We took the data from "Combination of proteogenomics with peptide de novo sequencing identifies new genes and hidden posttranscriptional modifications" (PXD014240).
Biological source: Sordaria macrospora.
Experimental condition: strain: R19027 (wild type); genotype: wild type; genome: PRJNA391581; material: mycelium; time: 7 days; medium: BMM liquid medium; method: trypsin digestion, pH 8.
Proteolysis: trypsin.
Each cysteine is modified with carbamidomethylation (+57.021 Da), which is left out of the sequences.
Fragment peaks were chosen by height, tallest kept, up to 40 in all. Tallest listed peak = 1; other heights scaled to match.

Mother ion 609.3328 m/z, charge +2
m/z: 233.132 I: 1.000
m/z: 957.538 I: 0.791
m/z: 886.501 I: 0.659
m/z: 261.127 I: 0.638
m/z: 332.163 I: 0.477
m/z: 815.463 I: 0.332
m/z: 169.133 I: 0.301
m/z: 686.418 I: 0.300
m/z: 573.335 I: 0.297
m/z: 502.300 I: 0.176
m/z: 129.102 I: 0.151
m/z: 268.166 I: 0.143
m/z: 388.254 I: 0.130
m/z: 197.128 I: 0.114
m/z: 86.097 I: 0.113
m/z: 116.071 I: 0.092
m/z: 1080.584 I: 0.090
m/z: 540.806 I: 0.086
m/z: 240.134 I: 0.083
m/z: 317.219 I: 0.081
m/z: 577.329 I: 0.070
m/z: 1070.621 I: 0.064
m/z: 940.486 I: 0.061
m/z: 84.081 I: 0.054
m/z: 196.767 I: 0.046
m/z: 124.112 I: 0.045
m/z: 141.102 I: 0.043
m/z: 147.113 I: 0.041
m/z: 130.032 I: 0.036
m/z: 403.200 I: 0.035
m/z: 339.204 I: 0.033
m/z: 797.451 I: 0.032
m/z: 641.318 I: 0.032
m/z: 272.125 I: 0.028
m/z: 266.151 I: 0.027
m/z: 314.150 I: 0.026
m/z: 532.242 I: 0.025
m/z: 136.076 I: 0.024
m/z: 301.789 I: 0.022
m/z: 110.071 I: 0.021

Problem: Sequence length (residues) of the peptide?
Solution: 12 amino acid residues.

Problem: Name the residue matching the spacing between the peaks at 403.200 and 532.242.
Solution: The spacing of 129.042 matches glutamate (E), whose residue mass is 129.043.

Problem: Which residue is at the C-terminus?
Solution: Residue: lysine (K).

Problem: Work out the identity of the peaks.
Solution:
147.113	y1
317.219	y3
388.254	y4
502.300	y5
573.335	y6
686.418	y7
815.463	y8
886.501	y9
957.538	y10
1070.621	y11
261.127	b2
332.163	b3
403.200	b4
532.242	b5
129.102	y1-H2O
797.451	y8-H2O
197.128	b2-CH4SO
268.166	b3-CH4SO
314.150	b3-H2O
339.204	b4-CH4SO
233.132	a2
577.329	precursor-CH4SO^2+
272.125	internal AAE
84.081	Imm-K-NH3
86.097	Imm-L/I

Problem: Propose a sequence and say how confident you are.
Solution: M(ox)LAAEIANAGLK
ID confidence: 99%
Other candidates: nothing close

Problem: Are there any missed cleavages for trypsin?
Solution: None.